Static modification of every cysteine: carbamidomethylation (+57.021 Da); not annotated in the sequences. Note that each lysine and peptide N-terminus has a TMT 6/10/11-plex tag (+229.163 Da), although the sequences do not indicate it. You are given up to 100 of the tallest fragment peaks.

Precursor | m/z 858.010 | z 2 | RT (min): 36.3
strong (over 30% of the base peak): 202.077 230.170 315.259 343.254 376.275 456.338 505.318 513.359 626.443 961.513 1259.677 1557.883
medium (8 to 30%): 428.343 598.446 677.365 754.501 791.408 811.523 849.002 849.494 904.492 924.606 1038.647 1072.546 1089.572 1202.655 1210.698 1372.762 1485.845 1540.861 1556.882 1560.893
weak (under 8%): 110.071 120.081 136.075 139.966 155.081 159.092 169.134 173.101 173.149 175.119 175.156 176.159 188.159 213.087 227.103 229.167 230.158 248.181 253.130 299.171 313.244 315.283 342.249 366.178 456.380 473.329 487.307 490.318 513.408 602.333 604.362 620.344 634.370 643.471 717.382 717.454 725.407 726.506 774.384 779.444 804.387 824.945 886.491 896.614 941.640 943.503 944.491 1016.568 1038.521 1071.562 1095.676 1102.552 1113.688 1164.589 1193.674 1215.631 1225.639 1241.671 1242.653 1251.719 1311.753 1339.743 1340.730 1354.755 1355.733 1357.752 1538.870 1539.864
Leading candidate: LIGLQGLNGDEK (99%)
Modifications: only the fixed ones
Molecular formula: C70[13C]8H133N17[15N]2O23
Calculated monoisotopic mass: 1714.0031 Da
Bonds covered: 11 of 11
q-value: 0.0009
Source protein: Adenine phosphoribosyltransferase (apt, A0A411DRQ9)
Protein positions: 153-164
Fragment assignments:
mz,ion
230.170,cleaved tag
343.254,b1
505.318,y2
456.338,b2
1259.677,y10
961.513,y7
376.275,y1
513.359,b3
315.259,a1
626.443,b4
754.501,b5
1372.762,y11
1210.698,b10
849.494,precursor-NH3²⁺
791.408,y5
1089.572,y8
811.523,b6
677.365,y4
598.446,a4
849.002,precursor-H2O²⁺
1072.546,y8-NH3
924.606,b7
1202.655,y9
1038.647,b8
904.492,y6
428.343,a2
1339.743,b11
726.506,a5
620.344,y3
487.307,y2-H2O
896.614,a7
774.384,y5-NH3
1242.653,y10-NH3
1071.562,y8-H2O
1095.676,b9
1193.674,b10-NH3
602.333,y3-H2O
943.503,y7-H2O
1355.733,y11-NH3
1241.671,y10-H2O
299.171,internal-GLQ
944.491,y7-NH3
1354.755,y11-H2O
1311.753,a11

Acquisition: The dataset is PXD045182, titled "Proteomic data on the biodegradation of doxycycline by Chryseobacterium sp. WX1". Organism of origin: Chryseobacterium sp. P567. The sample: strain: WX1; material: cells; time: 24 h; medium: doxycycline degradation medium. Protein digestion was performed with trypsin. These are HCD spectra acquired on Orbitrap Exploris 480.